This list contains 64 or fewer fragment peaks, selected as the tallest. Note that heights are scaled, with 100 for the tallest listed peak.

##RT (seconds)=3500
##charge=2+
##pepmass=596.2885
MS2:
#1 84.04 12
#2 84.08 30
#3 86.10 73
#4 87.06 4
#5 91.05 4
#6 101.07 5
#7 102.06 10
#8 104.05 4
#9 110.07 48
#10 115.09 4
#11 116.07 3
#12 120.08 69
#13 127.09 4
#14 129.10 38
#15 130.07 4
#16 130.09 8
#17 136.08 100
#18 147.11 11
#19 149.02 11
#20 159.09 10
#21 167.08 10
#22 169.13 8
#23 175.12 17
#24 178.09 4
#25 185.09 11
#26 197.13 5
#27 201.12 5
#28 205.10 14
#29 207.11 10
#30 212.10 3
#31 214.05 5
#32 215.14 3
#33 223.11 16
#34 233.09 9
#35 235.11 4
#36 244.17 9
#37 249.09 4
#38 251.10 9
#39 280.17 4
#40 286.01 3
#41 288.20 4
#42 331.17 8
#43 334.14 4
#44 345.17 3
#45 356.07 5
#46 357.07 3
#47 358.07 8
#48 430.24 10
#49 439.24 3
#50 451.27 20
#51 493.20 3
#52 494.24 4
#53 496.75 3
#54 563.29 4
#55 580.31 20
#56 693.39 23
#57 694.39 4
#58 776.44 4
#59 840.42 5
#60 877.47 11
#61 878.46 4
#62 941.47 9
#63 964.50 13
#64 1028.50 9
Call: YSTM[Oxidation]LEYRL (very strong, 99%)
Modified residues: oxidation on M4
Molecular formula: C53H82N12O17S
Calculated mass: 1190.5642 Da
Mass error: -1.4 ppm
Cleavages seen: 6 of 8
Protein match: KY-like immunoglobulin-like domain-containing protein (DPMN_098605, A0A9D4LCH7)
Position in protein: 213-221
Species: Dreissena polymorpha
Precursor neutral mass: 1190.562 Da
Order not shown by the fragments: T3-M4, R8-L9
Ion assignments: Imm-E-H2O 84.04 | Imm-L/I 86.10 | Imm-E 102.06 | Imm-M 104.05 | Imm-Y 136.08 | a2 223.11 | b2-H2O 233.09 | b2 251.10 | y2 288.20 | b3-H2O 334.14 | y3 451.27 | y4 580.31 | y5 693.39 | y6-CH4SO 776.44 | y7 941.47 | y8-CH4SO 964.50 | y8 1028.50

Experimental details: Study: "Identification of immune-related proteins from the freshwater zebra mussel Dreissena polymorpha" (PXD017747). Organism(s): Dreissena polymorpha. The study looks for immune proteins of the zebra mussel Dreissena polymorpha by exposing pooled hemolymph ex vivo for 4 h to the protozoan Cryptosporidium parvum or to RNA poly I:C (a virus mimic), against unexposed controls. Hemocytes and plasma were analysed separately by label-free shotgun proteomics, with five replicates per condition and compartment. Cleaved with trypsin. These spectra were measured on Q Exactive HF.